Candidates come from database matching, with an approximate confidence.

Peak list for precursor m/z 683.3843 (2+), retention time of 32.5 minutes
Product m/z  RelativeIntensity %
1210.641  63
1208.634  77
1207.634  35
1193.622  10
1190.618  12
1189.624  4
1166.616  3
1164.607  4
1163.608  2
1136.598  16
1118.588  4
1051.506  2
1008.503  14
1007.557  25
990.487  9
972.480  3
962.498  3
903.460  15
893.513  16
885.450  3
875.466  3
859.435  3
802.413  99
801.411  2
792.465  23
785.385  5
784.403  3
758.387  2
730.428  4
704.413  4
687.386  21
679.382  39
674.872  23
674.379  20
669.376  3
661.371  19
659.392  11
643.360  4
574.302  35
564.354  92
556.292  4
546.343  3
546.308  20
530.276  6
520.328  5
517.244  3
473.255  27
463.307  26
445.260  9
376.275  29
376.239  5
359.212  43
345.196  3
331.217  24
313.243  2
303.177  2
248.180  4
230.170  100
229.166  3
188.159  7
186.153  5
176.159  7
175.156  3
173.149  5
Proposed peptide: [TMT6plex]-ENTLDTSK[TMT6plex] 0.99
Modified residues: a TMT 6/10/11-plex tag on the N-terminus and a TMT 6/10/11-plex tag on K8
Formula: C52[13C]8H102N12[15N]2O21
Mass error: -0.9 ppm
Species: Drosophila melanogaster
Measured neutral mass: 1364.754 Da
Identified fragments: 230.170 (whole tag), 331.217 (a1), 359.212 (b1), 376.275 (y1), 445.260 (a2), 463.307 (y2), 473.255 (b2), 546.308 (a3), 546.343 (y3-H2O), 556.292 (b3-H2O), 564.354 (y3), 574.302 (b3), 659.392 (a4), 661.371 (y4-H2O), 669.376 (b4-H2O), 674.379 (parent-H2O++), 674.872 (parent-NH3++), 679.382 (y4), 687.386 (b4), 784.403 (b5-H2O), 785.385 (b5-NH3), 792.465 (y5), 802.413 (b5), 875.466 (a6), 885.450 (b6-H2O), 893.513 (y6), 903.460 (b6), 962.498 (a7), 972.480 (b7-H2O), 990.487 (b7), 1007.557 (y7)

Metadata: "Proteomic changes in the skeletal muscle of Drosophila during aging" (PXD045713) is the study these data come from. organism=Drosophila melanogaster. Recorded for this sample: run type: fraction series; strain: w1118; material: thorax (skeletal muscle), male; mixed conditions: age 1 week and 8 weeks; fraction: 4. The protein sample was treated with trypsin for digestion. MS instrument: Orbitrap Fusion | fragmentation: HCD.